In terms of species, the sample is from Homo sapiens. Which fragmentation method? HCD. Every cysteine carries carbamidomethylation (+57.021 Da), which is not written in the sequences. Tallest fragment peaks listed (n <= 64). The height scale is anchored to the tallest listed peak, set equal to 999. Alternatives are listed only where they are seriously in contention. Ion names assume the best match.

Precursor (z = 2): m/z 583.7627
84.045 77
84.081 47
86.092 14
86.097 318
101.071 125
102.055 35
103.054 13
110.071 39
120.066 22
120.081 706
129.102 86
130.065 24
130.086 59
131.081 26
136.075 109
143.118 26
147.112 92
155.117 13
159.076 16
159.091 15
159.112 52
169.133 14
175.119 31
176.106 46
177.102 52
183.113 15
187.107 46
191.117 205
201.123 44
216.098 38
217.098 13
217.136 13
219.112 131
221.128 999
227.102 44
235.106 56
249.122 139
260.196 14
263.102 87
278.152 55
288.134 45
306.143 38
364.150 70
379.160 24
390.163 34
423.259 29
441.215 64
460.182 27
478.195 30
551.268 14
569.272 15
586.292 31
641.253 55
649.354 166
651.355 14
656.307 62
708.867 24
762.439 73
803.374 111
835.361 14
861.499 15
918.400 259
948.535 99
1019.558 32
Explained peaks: {"147.11": "y1", "278.15": "y2", "441.22": "y3", "569.27": "y4", "656.31": "y5", "803.37": "y6", "918.40": "y7", "249.12": "b2", "364.15": "b3", "129.10": "y1-18", "130.09": "y1-17", "221.13": "a2", "216.10": "internal SQ", "217.10": "internal FS-18", "235.11": "internal FS", "263.10": "internal FD", "379.16": "internal SQY", "478.20": "internal DFSQ", "84.05": "immonium Q-17", "84.08": "immonium K-17", "101.07": "immonium Q", "120.08": "immonium F", "136.08": "immonium Y"}
Possible sequences:
1) TFDFSQYMK - high, 99%
Modified residues: none
Formula: C54H75N11O16S
Theoretical neutral mass: 1165.5114 Da
Matched intensity: 63%
Protein: DNA mismatch repair protein Msh2 (MSH2, P43246)
Protein positions: 293-301
Stretches of unproven order: T1-F2